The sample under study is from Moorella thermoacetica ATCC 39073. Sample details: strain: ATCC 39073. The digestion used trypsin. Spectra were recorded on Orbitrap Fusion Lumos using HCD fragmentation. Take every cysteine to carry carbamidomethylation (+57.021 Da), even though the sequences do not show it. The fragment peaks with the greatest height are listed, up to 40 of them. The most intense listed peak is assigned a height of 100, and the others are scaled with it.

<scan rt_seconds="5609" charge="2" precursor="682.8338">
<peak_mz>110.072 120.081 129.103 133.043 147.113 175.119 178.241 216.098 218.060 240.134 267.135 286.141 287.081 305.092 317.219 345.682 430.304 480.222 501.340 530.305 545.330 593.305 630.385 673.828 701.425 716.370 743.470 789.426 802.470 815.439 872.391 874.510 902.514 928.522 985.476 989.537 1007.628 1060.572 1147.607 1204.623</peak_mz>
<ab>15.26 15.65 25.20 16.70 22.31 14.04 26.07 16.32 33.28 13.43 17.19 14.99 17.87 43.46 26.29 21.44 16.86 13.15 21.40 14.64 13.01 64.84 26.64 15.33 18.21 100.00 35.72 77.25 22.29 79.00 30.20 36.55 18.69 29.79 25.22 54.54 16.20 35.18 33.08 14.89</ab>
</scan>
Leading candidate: CGSADMLEALGIK (prob. 0.99)
Precursor mass error: +4.0 ppm
Share of listed intensity explained: 43%
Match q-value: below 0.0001
Observed mass: 1363.653 Da
Identified fragments: 147.113: y1 | 317.219: y3 | 430.304: y4 | 501.340: y5 | 630.385: y6 | 743.470: y7 | 874.510: y8 | 989.537: y9 | 1060.572: y10 | 1147.607: y11 | 1204.623: y12 | 218.060: b2 | 305.092: b3 | 129.103: y1-H2O | 287.081: b3-H2O | 133.043: a1 | 673.828: parent-H2O++ | 216.098: internal-GSA